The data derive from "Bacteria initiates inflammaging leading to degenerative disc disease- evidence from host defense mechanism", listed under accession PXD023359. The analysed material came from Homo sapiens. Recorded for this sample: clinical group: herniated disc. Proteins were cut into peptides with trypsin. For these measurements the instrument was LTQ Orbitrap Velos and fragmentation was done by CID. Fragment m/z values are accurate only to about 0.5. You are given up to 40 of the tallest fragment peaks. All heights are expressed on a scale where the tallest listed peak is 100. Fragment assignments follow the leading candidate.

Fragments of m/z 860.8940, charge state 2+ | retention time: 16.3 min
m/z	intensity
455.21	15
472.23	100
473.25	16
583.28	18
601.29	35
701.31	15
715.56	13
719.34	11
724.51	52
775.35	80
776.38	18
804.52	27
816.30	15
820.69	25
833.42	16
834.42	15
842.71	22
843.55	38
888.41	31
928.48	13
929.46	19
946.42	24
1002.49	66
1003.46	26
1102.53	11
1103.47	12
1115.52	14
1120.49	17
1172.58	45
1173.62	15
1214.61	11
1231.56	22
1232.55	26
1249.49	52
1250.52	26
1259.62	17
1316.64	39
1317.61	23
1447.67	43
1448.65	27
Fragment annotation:
472.23 y4
601.29 y5
775.35 y6
888.41 y7
1002.49 y8
1115.52 y9
1172.58 y10
1259.62 y11
1316.64 y12
1447.67 y13
724.51 y13²⁺
804.52 y14²⁺
719.34 b7
833.42 b8
946.42 b9
1120.49 b10
1249.49 b11
455.21 y4-NH3
583.28 y5-H2O
715.56 y13-H2O²⁺
701.31 b7-H2O
816.30 b8-NH3
928.48 b9-H2O
929.46 b9-NH3
1102.53 b10-H2O
1103.47 b10-NH3
1231.56 b11-H2O
1232.55 b11-NH3
473.25 y4 iso1
776.38 y6 iso1
1003.46 y8 iso1
1173.62 y10 iso1
1250.52 b11 iso1
1317.61 y12 iso1
1448.65 y13 iso1
Best match: LC[+57.0215]MGSGLNLC[+71.0371]EPNNK (confidence 0.90)
Mods: carbamidomethylation on C2 and propionamide on C10; Chemical formula: C69H117N21O24S3; Calculated mass: 1719.7742 Da; Mass error: -0.5 ppm; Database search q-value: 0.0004; Order taken from the database: P12-K15